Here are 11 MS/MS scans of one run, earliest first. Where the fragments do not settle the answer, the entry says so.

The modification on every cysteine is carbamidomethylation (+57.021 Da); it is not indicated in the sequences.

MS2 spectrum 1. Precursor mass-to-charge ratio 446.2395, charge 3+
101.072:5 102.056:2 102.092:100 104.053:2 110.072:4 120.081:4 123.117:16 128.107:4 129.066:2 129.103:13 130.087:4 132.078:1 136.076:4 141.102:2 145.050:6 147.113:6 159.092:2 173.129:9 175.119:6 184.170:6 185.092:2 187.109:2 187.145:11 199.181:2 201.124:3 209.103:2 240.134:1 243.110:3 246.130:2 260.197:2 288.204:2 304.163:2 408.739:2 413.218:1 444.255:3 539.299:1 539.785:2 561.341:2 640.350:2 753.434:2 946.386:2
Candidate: no peptide assigned

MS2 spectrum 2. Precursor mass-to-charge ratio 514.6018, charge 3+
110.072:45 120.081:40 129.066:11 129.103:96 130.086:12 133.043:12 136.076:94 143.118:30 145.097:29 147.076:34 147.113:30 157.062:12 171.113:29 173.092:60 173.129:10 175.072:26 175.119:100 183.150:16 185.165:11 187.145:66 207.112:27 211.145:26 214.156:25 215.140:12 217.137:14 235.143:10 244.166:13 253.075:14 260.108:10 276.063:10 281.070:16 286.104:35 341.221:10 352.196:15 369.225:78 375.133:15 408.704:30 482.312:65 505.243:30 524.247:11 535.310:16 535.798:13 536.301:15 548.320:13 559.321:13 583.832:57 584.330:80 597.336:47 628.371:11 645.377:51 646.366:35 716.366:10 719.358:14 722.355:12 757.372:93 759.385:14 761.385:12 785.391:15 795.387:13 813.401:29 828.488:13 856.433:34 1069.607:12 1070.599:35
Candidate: none found

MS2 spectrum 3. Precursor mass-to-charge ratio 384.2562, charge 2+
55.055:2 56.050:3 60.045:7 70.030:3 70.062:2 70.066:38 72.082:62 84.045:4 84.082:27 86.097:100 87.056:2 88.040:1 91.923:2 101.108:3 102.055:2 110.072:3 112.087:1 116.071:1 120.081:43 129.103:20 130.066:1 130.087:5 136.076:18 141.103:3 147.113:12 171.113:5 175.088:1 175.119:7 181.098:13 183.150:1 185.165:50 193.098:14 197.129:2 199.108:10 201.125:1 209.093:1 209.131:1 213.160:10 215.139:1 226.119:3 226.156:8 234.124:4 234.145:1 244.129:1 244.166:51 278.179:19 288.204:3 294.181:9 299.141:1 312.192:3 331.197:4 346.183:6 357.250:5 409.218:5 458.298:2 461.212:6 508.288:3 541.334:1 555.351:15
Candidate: VLPTIPK
Confidence in the match: leaning, 75%
Also possible: other (doubtful, 25%)
Ions assigned: imm P at 70.07, imm V at 72.08, imm K-NH3 at 84.08, imm L/I at 86.10, imm K at 101.11, y1-H2O at 129.10, y1-NH3 at 130.09, y1 at 147.11, internal PT-CO at 171.11, internal PT-H2O at 181.10, a2 at 185.17, internal TI-H2O at 197.13, internal PT at 199.11, b2 at 213.16, internal TI at 215.14, y2-H2O at 226.16, y2 at 244.17, y5(2+) at 278.18, internal LPT-H2O at 294.18, internal LPT at 312.19, y3 at 357.25, y4 at 458.30, y5 at 555.35

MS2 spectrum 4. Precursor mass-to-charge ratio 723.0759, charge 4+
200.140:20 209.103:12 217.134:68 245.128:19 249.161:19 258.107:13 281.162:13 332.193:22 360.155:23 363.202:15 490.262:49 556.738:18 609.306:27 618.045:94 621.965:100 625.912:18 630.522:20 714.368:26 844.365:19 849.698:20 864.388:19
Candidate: unidentified

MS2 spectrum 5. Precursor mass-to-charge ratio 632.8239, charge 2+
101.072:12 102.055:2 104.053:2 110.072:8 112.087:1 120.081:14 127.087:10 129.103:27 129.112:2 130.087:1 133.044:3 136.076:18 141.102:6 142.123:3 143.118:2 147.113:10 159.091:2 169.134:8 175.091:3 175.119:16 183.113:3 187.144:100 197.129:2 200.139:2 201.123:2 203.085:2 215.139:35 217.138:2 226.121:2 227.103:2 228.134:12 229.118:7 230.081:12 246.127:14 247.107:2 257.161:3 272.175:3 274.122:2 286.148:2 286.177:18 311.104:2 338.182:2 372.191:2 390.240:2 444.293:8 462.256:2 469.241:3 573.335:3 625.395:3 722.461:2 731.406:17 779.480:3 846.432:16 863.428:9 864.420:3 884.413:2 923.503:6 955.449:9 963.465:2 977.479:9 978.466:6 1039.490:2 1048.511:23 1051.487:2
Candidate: unidentified

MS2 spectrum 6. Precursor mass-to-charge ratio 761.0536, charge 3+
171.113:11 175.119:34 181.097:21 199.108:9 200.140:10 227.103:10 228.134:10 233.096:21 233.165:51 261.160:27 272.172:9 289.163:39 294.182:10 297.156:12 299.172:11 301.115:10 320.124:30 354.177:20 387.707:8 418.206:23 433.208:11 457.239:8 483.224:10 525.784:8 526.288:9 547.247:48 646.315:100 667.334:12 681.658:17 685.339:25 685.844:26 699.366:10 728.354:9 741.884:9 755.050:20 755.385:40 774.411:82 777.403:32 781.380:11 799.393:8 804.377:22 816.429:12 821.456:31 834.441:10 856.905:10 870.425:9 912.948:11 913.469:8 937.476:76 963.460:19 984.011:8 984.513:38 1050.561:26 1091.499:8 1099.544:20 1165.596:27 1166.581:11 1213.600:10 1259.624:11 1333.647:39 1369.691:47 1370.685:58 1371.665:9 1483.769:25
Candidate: EGKGENLAIGFDIYKVEENR
Confidence in the match: confident, 99%
Modified residues: none
Theoretical neutral mass: 2280.1386 Da
Backbone bonds with an ion: 12 of 19
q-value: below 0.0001
Organism: Mus musculus
Ions assigned: internal IG at 171.11, y1 at 175.12, internal NL-CO at 200.14, internal NL at 228.13, y2 at 289.16, b3-H2O at 297.16, internal NLA at 299.17, internal GEN at 301.12, internal GFD at 320.12, b4-H2O at 354.18, y6(2+) at 387.71, y3 at 418.21, internal IGFD at 433.21, b5-H2O at 483.22, y8(2+) at 525.78, y8(2+) isotope at 526.29, y4 at 547.25, y5 at 646.32, y11(2+) at 685.34, y11(2+) isotope at 685.84, b7 at 728.35, y12(2+) at 741.88, p-H2O(3+) at 755.05, p-NH3(3+) at 755.39, y6 at 774.41, y13(2+) at 777.40, b8-H2O at 781.38, b8 at 799.39, y7 at 937.48, y8 at 1050.56, b11-NH3 at 1099.54, y9 at 1165.60, b12-H2O at 1213.60, y11 at 1369.69, y11 isotope at 1370.69

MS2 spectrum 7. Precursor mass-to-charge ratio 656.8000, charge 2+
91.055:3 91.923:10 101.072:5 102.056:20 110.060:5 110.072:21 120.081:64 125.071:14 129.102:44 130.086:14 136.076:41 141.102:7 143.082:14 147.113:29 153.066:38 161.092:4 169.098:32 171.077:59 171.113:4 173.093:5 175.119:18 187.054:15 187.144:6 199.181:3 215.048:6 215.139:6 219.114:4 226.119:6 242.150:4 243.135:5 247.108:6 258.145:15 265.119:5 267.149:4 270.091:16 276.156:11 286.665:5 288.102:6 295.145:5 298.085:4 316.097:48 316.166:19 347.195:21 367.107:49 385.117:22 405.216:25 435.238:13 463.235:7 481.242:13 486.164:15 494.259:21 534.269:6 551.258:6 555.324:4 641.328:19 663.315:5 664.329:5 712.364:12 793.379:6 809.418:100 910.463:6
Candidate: no peptide assigned

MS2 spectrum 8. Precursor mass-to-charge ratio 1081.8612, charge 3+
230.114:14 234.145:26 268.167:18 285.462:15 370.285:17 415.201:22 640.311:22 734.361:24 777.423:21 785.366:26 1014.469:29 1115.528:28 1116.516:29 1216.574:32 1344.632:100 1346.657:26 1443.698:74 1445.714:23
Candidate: not identified

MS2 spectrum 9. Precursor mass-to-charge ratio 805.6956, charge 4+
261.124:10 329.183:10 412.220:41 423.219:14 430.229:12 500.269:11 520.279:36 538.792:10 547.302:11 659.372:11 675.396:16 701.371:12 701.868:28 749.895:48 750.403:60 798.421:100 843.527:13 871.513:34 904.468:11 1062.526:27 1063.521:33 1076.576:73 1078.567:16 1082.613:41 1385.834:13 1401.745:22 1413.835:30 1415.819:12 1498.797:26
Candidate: unknown

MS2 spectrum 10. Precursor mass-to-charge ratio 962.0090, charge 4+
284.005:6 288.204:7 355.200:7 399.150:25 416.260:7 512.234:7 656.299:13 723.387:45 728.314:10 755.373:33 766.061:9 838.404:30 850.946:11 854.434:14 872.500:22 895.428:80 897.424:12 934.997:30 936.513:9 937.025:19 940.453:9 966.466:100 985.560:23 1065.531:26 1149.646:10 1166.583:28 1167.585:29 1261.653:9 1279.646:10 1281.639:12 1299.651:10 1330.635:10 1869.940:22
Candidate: unassigned

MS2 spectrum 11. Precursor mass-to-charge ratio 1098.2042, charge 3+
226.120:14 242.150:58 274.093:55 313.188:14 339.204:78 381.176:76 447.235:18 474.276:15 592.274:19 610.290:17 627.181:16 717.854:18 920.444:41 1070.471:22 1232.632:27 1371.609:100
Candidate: no peptide assigned

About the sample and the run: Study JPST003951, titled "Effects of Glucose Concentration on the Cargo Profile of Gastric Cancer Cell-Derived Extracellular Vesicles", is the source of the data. The sample was prepared from Mus musculus. Recorded for this sample: strain: GAN-KP gastric cancer cells; material: extracellular vesicles from conditioned medium. Protease for the digest: trypsin. Instrument of acquisition: Q Exactive.